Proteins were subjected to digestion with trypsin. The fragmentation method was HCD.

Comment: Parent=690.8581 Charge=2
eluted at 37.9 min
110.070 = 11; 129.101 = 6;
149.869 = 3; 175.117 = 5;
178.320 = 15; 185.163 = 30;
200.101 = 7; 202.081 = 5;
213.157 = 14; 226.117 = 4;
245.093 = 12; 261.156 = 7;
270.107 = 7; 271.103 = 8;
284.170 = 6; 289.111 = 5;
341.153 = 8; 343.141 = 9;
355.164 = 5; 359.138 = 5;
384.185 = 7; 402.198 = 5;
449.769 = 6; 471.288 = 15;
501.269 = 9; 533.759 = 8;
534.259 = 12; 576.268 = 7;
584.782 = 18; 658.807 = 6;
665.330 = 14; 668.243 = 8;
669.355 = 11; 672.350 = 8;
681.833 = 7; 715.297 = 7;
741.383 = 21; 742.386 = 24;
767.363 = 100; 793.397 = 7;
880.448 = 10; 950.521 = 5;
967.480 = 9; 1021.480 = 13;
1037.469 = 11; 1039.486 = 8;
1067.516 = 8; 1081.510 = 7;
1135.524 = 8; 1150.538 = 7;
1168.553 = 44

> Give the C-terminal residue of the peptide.
Lysine (K).

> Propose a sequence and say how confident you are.
IVSNSIPQEEHK - high, 99%

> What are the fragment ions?
imm. H 110.070
y1-H2O 129.101
a2 185.163
int SN 202.081
b2 213.157
int PQ 226.117
int SNS-H2O 271.103
y2 284.170
int SNS 289.111
y6(2+) 384.185
int SNSI 402.198
b5 501.269
y10-NH3(2+) 576.268
y10(2+) 584.782
y6 767.363
y7 880.448
y8 967.480
y10-H2O 1150.538
y10 1168.553

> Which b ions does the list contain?
b2 and b5.